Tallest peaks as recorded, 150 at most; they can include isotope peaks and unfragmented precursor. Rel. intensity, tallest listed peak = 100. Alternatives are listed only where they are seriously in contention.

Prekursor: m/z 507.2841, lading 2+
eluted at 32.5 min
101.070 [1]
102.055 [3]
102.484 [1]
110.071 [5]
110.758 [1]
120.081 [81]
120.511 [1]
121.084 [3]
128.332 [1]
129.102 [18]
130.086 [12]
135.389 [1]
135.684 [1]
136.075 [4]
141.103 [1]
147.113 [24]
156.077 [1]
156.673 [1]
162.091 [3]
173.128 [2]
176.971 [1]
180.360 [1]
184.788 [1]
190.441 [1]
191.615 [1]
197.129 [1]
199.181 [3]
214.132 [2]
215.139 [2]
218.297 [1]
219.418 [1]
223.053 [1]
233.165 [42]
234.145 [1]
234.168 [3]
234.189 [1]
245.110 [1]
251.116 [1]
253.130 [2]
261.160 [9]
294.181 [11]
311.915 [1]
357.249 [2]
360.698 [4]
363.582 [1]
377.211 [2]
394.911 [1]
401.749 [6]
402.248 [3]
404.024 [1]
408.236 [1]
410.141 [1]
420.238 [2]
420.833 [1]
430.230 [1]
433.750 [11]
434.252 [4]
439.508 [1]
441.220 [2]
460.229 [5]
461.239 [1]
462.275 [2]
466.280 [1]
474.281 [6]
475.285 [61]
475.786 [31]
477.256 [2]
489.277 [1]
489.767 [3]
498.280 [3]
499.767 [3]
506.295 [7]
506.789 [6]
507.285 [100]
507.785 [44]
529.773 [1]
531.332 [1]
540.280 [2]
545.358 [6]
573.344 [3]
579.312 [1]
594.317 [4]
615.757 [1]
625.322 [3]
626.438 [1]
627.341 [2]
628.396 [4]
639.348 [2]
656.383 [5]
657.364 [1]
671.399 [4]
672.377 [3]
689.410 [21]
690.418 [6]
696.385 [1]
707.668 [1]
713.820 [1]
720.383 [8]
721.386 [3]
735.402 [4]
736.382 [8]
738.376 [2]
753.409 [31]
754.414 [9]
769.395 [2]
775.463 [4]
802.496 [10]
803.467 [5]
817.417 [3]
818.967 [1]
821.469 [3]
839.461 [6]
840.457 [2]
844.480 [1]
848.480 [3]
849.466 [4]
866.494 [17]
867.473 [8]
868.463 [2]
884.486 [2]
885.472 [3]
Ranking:
#1 FLGRVM(ox)FK | 0.99
Modified residues: oxidation on M6 | Theoretical neutral mass: 1012.5528 Da | Backbone bonds with an ion: 7 of 7 | Protein: Sodium/potassium-transporting ATPase subunit beta-3 (ATP1B3, P54709) | Measured neutral mass: 1012.554 Da | Order not fixed by the main ion series: none
Matched peaks:
120.081,imm(F)
121.084,imm(F) isotope
129.102,y_1-H2O
130.086,y_1-NH3
147.113,y_1
214.132,internal GR
233.165,a_2
234.168,a_2 isotope
261.160,b_2
294.181,y_2
360.698,b_6^2
377.211,y_6^2
401.749,y_7-CH4SO^2
402.248,y_7-CH4SO^2 isotope
433.750,y_7^2
434.252,y_7^2 isotope
441.220,y_3
474.281,b_4
475.285,parent-CH4SO^2
475.786,parent-CH4SO^2 isotope
498.280,parent-H2O^2
507.285,parent^2
507.785,parent^2 isotope
540.280,y_4
545.358,a_5
573.344,b_5
656.383,b_6-CH4SO
689.410,y_6-CH4SO
690.418,y_6-CH4SO isotope
696.385,y_5
720.383,b_6
721.386,b_6 isotope
736.382,y_6-NH3
753.409,y_6
754.414,y_6 isotope
802.496,y_7-CH4SO
849.466,y_7-NH3
866.494,y_7

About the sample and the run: This sample is of Homo sapiens origin. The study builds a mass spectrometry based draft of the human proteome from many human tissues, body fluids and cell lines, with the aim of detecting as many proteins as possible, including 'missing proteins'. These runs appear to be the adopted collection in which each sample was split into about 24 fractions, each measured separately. Enzyme used for proteolysis: trypsin. Dissociation method: HCD.